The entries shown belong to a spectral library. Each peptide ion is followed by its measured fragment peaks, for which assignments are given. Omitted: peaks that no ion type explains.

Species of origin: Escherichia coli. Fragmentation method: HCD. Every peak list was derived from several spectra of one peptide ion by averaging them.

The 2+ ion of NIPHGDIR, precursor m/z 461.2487
(288.203,1000) y2
(200.140,975) a2
(694.364,816) y6
(299.159,396) y5^2
(347.685,294) y6^2
(235.119,252) internal-PH
(175.119,203) y1
(597.311,172) y5
(407.168,146) internal-PHGD
(110.072,136) immonium H
(338.680,117) y6-H2O^2
(310.115,92) internal-HGD
(228.135,71) b2
(207.124,65) internal-PH-CO
(677.338,38) y6-NH3
(158.093,37) y1-NH3
(271.177,33) y2-NH3
(676.354,25) y6-H2O
(112.087,23) immonium R-NH3
(403.230,21) y3
(195.088,19) internal-HG
(580.284,15) y5-NH3
(423.199,15) internal-HGDI
(292.141,14) internal-PHG
(325.187,12) b3
Conf.: 0.98

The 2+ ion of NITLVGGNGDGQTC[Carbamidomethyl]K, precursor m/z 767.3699
(311.171,1000) b3-H2O
(200.139,961) a2
(228.134,880) b2
(993.404,851) y10
(424.255,505) b4-H2O
(1092.473,388) y11
(329.181,316) b3
(593.270,259) y5
(936.376,171) y9
(408.190,166) y3
(186.087,159) internal-GQ
(147.113,156) y1
(976.379,125) y10-NH3
(307.143,122) y2
(1306.591,116) y13
(765.314,115) y7
(129.102,112) y1-H2O
(211.107,106) b2-NH3
(442.265,105) b4
(1205.555,83) y12
(130.086,80) y1-NH3
(541.333,76) b5
(879.355,53) y8
Conf.: 0.99

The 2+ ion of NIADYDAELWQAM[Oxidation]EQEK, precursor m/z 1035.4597
(200.139,1000) a2
(228.134,396) b2
(136.076,218) immonium Y
(687.331,148) y6-CH4SO
(299.172,113) b3
(751.331,109) y6
(616.294,106) y5-CH4SO
(1001.471,98) y8-CH4SO
(533.259,90) y4
(129.102,88) y1-H2O
(680.293,80) y5
(147.113,78) y1
(316.115,76) internal-DAE
(414.199,75) b4
(387.188,74) y3-NH3
(159.092,69) immonium W
(1065.473,67) y8
(815.393,63) y7-CH4SO
(404.215,56) y3
(394.125,56) internal-DYD
(101.071,53) immonium Q
(315.146,52) internal-WQ
(1114.558,52) y9-CH4SO
(879.394,49) y7
(515.247,45) y4-H2O
(201.087,45) internal-AE
(282.146,44) b3-NH3
(185.128,44) internal-IA
(130.087,44) y1-NH3
(258.145,44) y2-H2O
(386.205,41) y3-H2O
(276.156,41) y2
(862.368,40) y7-NH3
(1429.680,38) y12-CH4SO
(1178.556,35) y9
(219.080,32) internal-AM[Oxidation]
(397.172,32) b4-NH3
(314.173,31) internal-AEL
(479.180,31) internal-YDAE
Conf.: 0.99

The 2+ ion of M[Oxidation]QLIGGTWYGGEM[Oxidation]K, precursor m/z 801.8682
(389.185,1000) b3
(276.102,813) b2
(1101.468,459) y10
(1037.472,455) y10-CH4SO
(537.234,250) y5
(1214.550,247) y11
(325.187,242) b3-CH4SO
(1150.554,238) y11-CH4SO
(212.103,160) b2-CH4SO
(259.075,158) b2-NH3
(700.299,157) y6
(473.235,147) y5-CH4SO
(1327.635,137) y12
(129.102,131) y1-H2O
(1263.637,126) y12-CH4SO
(101.071,119) immonium Q
(136.076,112) immonium Y
(294.148,112) y2
(1044.451,107) y9
(636.301,90) y6-CH4SO
(980.447,88) y9-CH4SO
(147.113,85) y1
(822.380,71) y7-CH4SO
(372.159,67) b3-NH3
(886.376,61) y7
(502.269,59) b4
(371.175,54) b3-H2O
(474.273,51) a4
(480.215,44) y4
(361.191,44) a3
(1083.455,27) y10-H2O
Conf.: 0.99